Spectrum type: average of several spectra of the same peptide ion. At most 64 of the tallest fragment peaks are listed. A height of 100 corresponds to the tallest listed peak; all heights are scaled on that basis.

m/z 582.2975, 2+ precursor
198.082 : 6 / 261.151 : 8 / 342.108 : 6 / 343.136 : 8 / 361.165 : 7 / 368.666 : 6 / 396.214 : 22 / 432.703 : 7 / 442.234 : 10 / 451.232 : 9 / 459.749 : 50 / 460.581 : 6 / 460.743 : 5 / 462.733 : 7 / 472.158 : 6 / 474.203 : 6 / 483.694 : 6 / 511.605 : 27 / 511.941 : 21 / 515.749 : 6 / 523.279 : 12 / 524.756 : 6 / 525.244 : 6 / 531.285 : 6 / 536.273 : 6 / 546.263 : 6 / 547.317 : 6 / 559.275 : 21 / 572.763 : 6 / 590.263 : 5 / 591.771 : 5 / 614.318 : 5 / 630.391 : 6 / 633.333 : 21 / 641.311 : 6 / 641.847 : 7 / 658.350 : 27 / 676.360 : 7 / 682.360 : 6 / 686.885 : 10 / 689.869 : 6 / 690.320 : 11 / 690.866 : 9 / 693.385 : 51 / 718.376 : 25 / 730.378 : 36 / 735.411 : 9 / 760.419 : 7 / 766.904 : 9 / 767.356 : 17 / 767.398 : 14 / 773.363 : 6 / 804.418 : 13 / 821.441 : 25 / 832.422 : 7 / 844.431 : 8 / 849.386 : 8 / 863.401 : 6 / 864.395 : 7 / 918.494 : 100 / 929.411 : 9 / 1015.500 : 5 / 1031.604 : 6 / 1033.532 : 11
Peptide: MNPQGIYVNK
Conf.: near certain
Modified residues: none; Formula: C51H82N14O15S; Theoretical neutral mass: 1162.5805 Da; Intensity explained: 44%; Backbone bonds with an ion: 5 of 9; Order taken from the database: M1-N2, G5-I6, Y7-V8, N9-K10
Matched peaks: 261.151 = y2 | 343.136 = b3 | 396.214 = internal PQGI | 451.232 = y8-17^2 | 459.749 = y8^2 | 523.279 = y4 | 559.275 = internal PQGIY | 658.350 = internal PQGIYV | 676.360 = y6-17 | 693.385 = y6 | 804.418 = y7-17 | 821.441 = y7 | 918.494 = y8 | 1015.500 = y9-17

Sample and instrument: Sample source (organism): Zea mays. Note that fragmentation was by CID.